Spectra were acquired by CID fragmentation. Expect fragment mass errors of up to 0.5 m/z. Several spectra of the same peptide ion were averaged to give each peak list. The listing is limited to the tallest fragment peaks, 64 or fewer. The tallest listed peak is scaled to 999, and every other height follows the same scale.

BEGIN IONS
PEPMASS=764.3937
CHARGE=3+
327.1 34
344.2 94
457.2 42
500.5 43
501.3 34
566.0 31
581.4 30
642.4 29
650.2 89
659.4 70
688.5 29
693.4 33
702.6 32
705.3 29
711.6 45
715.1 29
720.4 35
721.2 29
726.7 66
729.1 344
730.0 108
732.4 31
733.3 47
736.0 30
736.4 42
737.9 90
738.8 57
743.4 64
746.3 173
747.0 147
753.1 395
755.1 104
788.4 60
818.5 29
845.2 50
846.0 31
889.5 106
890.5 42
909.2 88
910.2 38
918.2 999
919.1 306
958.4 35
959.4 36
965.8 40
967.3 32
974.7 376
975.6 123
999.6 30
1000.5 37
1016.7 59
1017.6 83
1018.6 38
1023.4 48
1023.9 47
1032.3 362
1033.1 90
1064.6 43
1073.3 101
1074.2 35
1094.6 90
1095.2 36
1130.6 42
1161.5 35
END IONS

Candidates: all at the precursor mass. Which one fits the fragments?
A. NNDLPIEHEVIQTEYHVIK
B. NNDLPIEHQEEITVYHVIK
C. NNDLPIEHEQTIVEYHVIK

The answer is NNDLPIEHEVIQTEYHVIK, option A. The matched b and y ions number 16 for A, 9 for B and 13 for C.

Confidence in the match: high
Peak identities: 659.4 y5; 788.4 y6; 889.5 y7; 1017.6 y8; 1130.6 y9; 566.0 y9++; 918.2 y15++; 974.7 y16++; 1032.3 y17++; 344.2 b3; 457.2 b4; 1161.5 b10; 581.4 b10++; 1016.7 b17++; 1073.3 b18++; 642.4 y5-NH3; 999.6 y8-H2O; 1000.5 y8-NH3; 909.2 y15-H2O++; 327.1 b3-NH3; 650.2 y16+++ or b6-NH3; 890.5 y7 isotope; 1018.6 y8 isotope